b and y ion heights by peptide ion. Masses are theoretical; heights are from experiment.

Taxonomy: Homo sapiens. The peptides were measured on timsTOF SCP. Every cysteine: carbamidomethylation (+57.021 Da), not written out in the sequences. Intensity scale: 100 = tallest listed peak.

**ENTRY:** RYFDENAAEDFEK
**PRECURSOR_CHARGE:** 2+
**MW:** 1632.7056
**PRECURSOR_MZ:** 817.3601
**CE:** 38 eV
m/z 423.224 (I 76.5) <y3>
m/z 538.251 (I 68.1) <y4>
m/z 582.267 (I 56.3) <b4>
m/z 711.310 (I 54.6) <b5>
m/z 825.353 (I 100.0) <b6>
m/z 896.390 (I 74.8) <b7>

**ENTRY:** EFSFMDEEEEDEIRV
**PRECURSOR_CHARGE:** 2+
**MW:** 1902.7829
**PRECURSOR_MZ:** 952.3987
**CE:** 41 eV
m/z 387.271 (I 40.3) <y3>
m/z 511.219 (I 88.7) <b4>
m/z 516.314 (I 100.0) <y4>
m/z 757.286 (I 38.7) <b6>
m/z 760.384 (I 66.1) <y6>
m/z 886.329 (I 75.0) <b7>
m/z 889.426 (I 65.3) <y7>
m/z 1015.371 (I 28.2) <b8>
m/z 1018.469 (I 47.6) <y8>
m/z 1262.538 (I 74.2) <y10>

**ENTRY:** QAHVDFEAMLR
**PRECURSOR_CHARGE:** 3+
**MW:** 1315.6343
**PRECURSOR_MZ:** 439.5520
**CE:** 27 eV
m/z 288.203 (I 49.1) <y2>
m/z 337.162 (I 29.2) <b3>
m/z 419.243 (I 31.4) <y3>
m/z 436.230 (I 4.0) <b4>
m/z 490.281 (I 100.0) <y4>
m/z 551.257 (I 27.9) <b5>
m/z 619.323 (I 49.6) <y5>
m/z 698.326 (I 30.1) <b6>
m/z 766.392 (I 23.4) <y6>
m/z 827.368 (I 19.5) <b7>

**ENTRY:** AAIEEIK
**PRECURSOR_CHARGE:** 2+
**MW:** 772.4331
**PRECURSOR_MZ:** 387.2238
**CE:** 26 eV
m/z 256.166 (I 29.2) <b3>
m/z 389.239 (I 24.4) <y3>
m/z 518.282 (I 86.3) <y4>
m/z 627.335 (I 20.3) <b6>
m/z 631.366 (I 100.0) <y5>
m/z 702.403 (I 16.2) <y6>

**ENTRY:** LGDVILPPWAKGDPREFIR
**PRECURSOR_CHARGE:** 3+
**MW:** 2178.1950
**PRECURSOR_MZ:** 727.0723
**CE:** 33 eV
m/z 385.208 (I 21.0) <b4>
m/z 495.262 (I 25.3) <y8++>
m/z 498.292 (I 8.8) <b5>
m/z 611.376 (I 29.3) <b6>
m/z 784.920 (I 100.0) <y13++>
m/z 841.462 (I 69.5) <y14++>
m/z 898.004 (I 59.8) <y15++>

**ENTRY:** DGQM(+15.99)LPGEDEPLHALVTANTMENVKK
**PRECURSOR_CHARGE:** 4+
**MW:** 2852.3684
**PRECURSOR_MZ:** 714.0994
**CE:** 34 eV
m/z 275.208 (I 31.5) <y2>
m/z 301.114 (I 93.2) <b3>
m/z 374.276 (I 25.9) <y3>
m/z 374.705 (I 66.1) <y6++>
m/z 448.150 (I 32.3) <b4>
m/z 482.250 (I 35.1) <y8++>
m/z 488.319 (I 38.6) <y4>
m/z 517.769 (I 39.0) <y9++>
m/z 561.234 (I 97.6) <b5>
m/z 568.292 (I 63.7) <y10++>
m/z 617.362 (I 32.3) <y5>
m/z 658.286 (I 15.1) <b6>
m/z 715.308 (I 34.7) <b7>
m/z 748.402 (I 100.0) <y6>
m/z 778.417 (I 35.9) <y14++>
m/z 810.372 (I 37.8) <b15++>
m/z 844.351 (I 68.1) <b8>
m/z 849.450 (I 41.0) <y7>
m/z 859.906 (I 18.3) <b16++>
m/z 945.949 (I 30.3) <b18++>
m/z 948.006 (I 27.5) <y17++>
m/z 959.378 (I 21.9) <b9>
m/z 1005.520 (I 38.6) <y18++>
m/z 1034.530 (I 17.5) <y9>
m/z 1135.578 (I 35.9) <y10>
m/z 1147.078 (I 36.3) <y21++>
m/z 1203.620 (I 4.4) <y22++>
m/z 1234.646 (I 25.5) <y11>